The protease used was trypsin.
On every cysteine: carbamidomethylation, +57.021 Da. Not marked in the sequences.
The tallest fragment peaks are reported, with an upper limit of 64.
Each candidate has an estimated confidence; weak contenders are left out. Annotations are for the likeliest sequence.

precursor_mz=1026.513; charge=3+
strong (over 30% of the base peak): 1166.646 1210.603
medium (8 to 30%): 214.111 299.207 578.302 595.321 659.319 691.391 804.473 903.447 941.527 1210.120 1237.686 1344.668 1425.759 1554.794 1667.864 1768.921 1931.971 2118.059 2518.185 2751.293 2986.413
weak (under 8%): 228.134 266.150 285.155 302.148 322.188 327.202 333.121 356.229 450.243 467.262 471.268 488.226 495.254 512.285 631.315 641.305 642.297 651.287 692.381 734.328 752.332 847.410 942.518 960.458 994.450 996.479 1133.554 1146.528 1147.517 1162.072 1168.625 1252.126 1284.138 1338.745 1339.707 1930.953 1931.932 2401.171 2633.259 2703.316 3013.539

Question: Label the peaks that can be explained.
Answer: 322.188 = y(2) +FR; 450.243 = y(3) +Q; 578.302 = y(4) +Q; 691.391 = y(5) +I; 804.473 = y(6) +L; 941.527 = y(7) +H; 471.268 = y(7)(2+); 1166.646 = y(9) +PQ; 1237.686 = y(10) +A; 1338.745 = y(11) +T; 1425.759 = y(12) +S; 1554.794 = y(13) +E; 1667.864 = y(14) +I; 1768.921 = y(15) +T; 1931.971 = y(16) +Y; 2118.059 = y(17) +W; 1210.120 = y(20)(2+) +PGF; 2751.293 = y(23) +GQM(+15.99); 327.202 = b(4); 512.285 = b(6) +GQ; 659.319 = b(7) +M(+15.99); 960.458 = b(10) +PGF; 1146.528 = b(11) +W; 2401.171 = y(20)-H2O; 495.254 = b(6)-NH3; 595.321 = b(7)-CH4SO; 641.305 = b(7)-H2O; 642.297 = b(7)-NH3; 299.207 = a(4); 228.134 = int. GGL; 285.155 = int. GGLG; 302.148 = int. PGF; 333.121 = int. GQM(+15.99); 488.226 = int. PGFW; 651.287 = int. PGFWY; 752.332 = int. PGFWYT

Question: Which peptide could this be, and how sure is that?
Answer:
* VGGLGQM(+15.99)PGFWYTIESTAPQHLIQQFR - near certain, 99%

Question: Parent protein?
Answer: alpha-1,3-glucan synthase (SMACR_05986, A0A8S8ZUS7), residues 1544 to 1570.

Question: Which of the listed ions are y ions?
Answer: y2, y3, y4, y5, y6, y7, y9, y10, y11, y12, y13, y14, y15, y16, y17, y20 and y23.

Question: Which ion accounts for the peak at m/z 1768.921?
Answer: mz=1768.921; ion=y(15); description=the last 15 residues (TIESTAPQHLIQQFR), charge 1+